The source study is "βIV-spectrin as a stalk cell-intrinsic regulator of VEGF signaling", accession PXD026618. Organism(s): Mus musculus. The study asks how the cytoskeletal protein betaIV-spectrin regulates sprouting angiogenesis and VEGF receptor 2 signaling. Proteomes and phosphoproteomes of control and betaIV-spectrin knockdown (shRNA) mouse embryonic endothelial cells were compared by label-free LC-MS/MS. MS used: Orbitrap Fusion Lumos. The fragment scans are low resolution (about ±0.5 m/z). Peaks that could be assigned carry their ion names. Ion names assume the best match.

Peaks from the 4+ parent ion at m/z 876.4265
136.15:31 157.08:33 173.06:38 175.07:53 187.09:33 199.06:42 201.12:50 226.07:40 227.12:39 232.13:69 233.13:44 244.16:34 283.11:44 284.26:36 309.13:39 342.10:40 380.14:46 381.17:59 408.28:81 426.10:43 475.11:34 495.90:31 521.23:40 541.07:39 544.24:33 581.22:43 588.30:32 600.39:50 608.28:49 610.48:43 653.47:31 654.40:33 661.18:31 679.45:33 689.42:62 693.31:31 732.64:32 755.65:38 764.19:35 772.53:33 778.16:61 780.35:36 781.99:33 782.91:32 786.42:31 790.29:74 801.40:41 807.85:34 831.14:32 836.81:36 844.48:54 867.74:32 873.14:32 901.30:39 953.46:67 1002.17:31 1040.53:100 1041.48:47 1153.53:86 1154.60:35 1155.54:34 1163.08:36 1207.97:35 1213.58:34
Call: unassigned
Measured neutral mass: 3501.677 Da